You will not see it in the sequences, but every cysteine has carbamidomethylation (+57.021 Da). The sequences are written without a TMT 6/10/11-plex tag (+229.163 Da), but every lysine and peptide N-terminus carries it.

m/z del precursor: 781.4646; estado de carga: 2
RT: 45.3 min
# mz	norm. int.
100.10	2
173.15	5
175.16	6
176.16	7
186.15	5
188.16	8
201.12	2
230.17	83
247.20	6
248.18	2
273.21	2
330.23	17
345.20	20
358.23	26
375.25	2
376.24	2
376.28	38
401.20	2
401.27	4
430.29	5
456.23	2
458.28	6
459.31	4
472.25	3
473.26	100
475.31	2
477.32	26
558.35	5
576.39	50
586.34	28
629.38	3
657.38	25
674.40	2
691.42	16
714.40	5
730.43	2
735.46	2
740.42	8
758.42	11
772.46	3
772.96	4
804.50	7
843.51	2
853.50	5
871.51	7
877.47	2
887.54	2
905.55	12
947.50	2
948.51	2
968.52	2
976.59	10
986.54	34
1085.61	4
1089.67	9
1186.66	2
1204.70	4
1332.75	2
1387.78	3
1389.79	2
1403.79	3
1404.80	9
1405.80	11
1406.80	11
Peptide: QDLATLDVTK - 99%
Formula: C63[13C]8H122N14[15N]2O22 | Monoisotopic mass: 1560.9129 Da | Precursor mass error: +1.1 ppm | Share of listed intensity explained: 80% | Cleavages seen: 9 of 9 | Measured neutral mass: 1560.915 Da
Fragment matches: y1 376.28; y2 477.32; y3 576.39; y4 691.42; y5 804.50; y6 905.55; y7 976.59; y8 1089.67; y9 1204.70; b1 358.23; b2 473.26; b3 586.34; b4 657.38; b5 758.42; b6 871.51; b7 986.54; b8 1085.61; y2-H2O 459.31; y4-NH3 674.40; y6-H2O 887.54; b2-NH3 456.23; b5-H2O 740.42; b6-H2O 853.50; b7-H2O 968.52; a1 330.23; a3 558.35; a4 629.38; a5 730.43; a6 843.51; parent-H2O 2+ 772.46; parent-NH3 2+ 772.96; internal VT 201.12; internal DLAT 401.20; tag ion 230.17

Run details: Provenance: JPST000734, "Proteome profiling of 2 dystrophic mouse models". The sample originates from Mus musculus. The peptides come from proteins digested with trypsin. Instrument = Q Exactive; fragmentation = HCD.